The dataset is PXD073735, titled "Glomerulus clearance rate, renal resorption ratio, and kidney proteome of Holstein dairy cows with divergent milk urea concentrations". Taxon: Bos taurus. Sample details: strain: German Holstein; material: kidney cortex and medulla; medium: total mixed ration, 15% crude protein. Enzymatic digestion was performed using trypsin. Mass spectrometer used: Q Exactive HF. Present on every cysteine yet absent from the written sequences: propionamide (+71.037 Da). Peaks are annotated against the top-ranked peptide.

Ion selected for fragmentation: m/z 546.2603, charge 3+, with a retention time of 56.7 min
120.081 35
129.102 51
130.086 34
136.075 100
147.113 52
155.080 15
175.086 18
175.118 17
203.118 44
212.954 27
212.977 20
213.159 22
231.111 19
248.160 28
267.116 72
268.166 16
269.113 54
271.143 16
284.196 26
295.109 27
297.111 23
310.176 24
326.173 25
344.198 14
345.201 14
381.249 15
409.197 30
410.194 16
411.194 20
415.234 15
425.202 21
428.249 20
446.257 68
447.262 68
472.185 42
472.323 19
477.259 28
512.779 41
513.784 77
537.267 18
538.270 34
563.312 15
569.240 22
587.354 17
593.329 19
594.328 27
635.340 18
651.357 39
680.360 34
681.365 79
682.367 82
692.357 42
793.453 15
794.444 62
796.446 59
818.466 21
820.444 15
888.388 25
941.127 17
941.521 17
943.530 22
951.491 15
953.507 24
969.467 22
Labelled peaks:
147.113 → y1
310.176 → y2
425.202 → y3
635.340 → y5
692.357 → y6
969.467 → y9
472.185 → b4
569.240 → b5
129.102 → y1-18
130.086 → y1-17
136.075 → imm. Y
Top candidate: QDMPPVGGYGPIDYK
Certainty: 0.98
Mods: none | Precursor mass error: -0.7 ppm | Intensity explained: 21% | Cleavages seen: 8 of 14